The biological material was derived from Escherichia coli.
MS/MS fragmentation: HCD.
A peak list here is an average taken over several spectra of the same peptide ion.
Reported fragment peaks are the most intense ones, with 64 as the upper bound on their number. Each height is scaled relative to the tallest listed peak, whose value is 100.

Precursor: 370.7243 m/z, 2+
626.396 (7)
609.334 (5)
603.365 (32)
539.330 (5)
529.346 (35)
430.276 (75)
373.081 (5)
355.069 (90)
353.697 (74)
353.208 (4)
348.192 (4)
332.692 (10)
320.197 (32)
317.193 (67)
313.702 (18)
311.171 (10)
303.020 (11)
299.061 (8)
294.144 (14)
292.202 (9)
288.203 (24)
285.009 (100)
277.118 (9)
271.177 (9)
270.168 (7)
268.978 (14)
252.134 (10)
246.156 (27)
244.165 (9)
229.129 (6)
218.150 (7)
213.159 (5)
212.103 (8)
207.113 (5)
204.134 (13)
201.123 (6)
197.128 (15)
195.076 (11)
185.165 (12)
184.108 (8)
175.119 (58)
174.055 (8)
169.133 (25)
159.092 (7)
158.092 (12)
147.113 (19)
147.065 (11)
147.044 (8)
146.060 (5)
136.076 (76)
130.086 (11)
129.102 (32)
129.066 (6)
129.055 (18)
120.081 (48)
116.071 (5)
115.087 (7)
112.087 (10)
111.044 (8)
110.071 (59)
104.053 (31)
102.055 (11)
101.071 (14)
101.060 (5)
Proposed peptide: NPVLAAR [99%]
Mods: none
Molecular formula: C32H57N11O9
Explained intensity: 28%
Bond coverage: 6 of 6
Protein match: Isoaspartyl peptidase (iaaA, P37595)
Residues: 105-111
Species: Escherichia coli
Residues whose order the peaks leave open: none
Assigned peaks:
175.12 y(1)
246.16 y(2)
317.19 y(3)
430.28 y(4)
529.35 y(5)
626.40 y(6)
313.70 y(6)++
212.10 b(2)
311.17 b(3)
158.09 y(1)-NH3
229.13 y(2)-NH3
195.08 b(2)-NH3
294.14 b(3)-NH3
184.11 a(2)
112.09 Imm-R-NH3